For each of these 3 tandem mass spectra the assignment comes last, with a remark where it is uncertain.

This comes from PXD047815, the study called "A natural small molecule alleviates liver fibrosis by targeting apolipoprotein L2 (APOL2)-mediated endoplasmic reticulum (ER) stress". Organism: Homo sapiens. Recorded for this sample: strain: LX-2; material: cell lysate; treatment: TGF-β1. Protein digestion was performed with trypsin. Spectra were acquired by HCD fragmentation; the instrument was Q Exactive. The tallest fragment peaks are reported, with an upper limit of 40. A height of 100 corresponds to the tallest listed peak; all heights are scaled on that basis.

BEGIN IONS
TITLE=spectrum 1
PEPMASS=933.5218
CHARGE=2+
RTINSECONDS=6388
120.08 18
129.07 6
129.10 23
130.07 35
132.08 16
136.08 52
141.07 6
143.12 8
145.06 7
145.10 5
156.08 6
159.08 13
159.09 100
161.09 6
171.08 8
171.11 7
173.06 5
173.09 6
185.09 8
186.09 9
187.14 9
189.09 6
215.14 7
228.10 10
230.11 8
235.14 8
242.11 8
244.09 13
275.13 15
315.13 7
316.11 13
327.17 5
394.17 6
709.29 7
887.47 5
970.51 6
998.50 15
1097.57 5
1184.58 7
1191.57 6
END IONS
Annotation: none made
Best match: unassigned

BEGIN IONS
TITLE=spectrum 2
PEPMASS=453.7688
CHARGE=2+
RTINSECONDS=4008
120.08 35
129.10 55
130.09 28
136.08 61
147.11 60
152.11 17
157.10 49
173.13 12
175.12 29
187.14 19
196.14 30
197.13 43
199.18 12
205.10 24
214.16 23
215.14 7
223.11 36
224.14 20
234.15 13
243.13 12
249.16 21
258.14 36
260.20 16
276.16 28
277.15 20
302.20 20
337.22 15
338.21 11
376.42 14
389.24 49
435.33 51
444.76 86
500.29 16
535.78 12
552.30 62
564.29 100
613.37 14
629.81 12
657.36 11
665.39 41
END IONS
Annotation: 129.10 y1-H2O; 130.09 y1-NH3; 136.08 immonium Y; 147.11 y1; 214.16 a2; 215.14 int(LE-CO); 224.14 b2-H2O; 243.13 int(LE); 249.16 int(LY-CO); 258.14 y2-H2O; 276.16 y2; 277.15 int(LY); 337.22 b3-H2O; 338.21 b3-NH3; 389.24 y3; 444.76 p-H2O(2+); 500.29 b4-H2O; 552.30 y4; 613.37 b5-H2O; 665.39 y5
Best match: QLLYLEK - probable
Precursor mass error: +0.9 ppm
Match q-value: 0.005
Order not shown by the fragments: Q1-L2

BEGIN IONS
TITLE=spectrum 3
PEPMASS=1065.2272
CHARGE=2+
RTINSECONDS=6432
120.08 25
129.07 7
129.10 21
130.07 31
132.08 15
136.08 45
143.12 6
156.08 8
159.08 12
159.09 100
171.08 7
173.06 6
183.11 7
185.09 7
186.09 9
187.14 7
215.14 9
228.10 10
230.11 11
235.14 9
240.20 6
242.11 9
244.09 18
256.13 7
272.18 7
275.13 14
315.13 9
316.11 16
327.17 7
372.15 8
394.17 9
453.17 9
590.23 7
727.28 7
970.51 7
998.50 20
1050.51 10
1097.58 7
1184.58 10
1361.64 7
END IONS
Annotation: none made
Best match: none found